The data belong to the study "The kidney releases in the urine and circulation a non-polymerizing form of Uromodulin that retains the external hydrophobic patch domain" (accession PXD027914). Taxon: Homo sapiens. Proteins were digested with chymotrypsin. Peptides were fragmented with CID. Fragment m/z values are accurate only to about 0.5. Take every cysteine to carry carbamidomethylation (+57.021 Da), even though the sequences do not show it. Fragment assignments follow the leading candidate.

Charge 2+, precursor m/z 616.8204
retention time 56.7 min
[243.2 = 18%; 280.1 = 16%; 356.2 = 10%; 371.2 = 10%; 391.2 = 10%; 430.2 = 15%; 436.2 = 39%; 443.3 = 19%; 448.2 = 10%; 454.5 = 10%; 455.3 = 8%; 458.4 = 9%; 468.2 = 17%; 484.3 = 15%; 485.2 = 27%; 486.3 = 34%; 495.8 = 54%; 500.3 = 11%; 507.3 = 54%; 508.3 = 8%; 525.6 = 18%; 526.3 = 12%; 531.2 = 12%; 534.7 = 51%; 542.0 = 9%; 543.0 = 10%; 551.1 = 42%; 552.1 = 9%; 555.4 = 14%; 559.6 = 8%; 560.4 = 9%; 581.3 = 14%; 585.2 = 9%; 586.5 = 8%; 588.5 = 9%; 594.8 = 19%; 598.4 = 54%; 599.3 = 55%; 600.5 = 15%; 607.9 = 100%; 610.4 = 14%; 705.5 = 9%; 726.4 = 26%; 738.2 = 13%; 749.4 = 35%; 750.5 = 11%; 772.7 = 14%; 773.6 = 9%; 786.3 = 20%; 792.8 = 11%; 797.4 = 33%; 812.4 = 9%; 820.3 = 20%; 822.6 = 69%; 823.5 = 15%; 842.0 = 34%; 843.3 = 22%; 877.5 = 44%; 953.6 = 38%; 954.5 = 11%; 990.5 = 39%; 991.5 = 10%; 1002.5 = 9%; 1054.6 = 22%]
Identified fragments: 243.2 b2, 280.1 y2, 356.2 b3, 436.2 y3, 484.3 b5, 495.8 y9²⁺, 507.3 y4, 508.3 y4+i, 560.4 y10²⁺, 607.9 precursor-H2O²⁺, 726.4 b7, 749.4 y6, 750.5 y6+i, 797.4 b8, 820.3 y7, 877.5 y8, 953.6 b9, 954.5 b9+i, 990.5 y9, 991.5 y9+i, 1054.6 b10
Suggested sequence: LELGAEIARTC
Match probability: 99%
Lower-ranked matches: -
Modifications: only the fixed ones
Formula: C51H89N15O18S
Mass error: +2.6 ppm
Backbone bonds with an ion: 9 of 10
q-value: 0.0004
Observed mass: 1231.626 Da
Cleavage: one end was not made by the enzyme
Order not fixed by the main ion series: E6-I7